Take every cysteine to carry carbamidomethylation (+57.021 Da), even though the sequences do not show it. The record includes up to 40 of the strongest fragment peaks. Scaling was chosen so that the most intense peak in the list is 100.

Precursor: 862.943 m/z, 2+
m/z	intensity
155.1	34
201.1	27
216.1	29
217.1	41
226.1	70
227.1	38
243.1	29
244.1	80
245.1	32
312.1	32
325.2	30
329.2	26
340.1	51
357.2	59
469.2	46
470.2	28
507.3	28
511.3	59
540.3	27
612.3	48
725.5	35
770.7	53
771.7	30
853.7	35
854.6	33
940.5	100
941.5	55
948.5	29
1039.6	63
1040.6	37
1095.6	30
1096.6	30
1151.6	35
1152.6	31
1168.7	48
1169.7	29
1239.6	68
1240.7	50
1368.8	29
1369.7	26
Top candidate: QDLEAEVSQLTGEVAK[+8.0142]
Confidence in the match: 99%
Other candidates: nothing close
PTMs: a heavy SILAC label on K16
Theoretical neutral mass: 1723.8720 Da
Explained intensity: 68%
Source protein: Protein diaphanous homolog 1 (DIAPH1, O60610)
Residues: 535-550
Neutral mass: 1723.871 Da
Order not fixed by the main ion series: Q1-D2, S8-Q9, G12-E13
Peaks accounted for:
155.1 → y1
226.1 → y2
325.2 → y3
511.3 → y5
612.3 → y6
725.5 → y7
940.5 → y9
1039.6 → y10
1168.7 → y11
1239.6 → y12
1368.8 → y13
244.1 → b2
357.2 → b3
340.1 → b3-NH3
469.2 → b4-NH3
540.3 → b5-NH3
216.1 → a2
329.2 → a3
853.7 → precursor-H2O^2
941.5 → y9 13C
1040.6 → y10 13C
1169.7 → y11 13C
1240.7 → y12 13C
1369.7 → y13 13C

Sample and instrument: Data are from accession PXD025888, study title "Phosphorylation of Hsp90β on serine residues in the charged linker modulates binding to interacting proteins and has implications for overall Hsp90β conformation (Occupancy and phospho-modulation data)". Source species: Homo sapiens. Mass spectrometer used: Orbitrap Fusion. Low-resolution MS/MS; allow 0.5 m/z on fragment masses.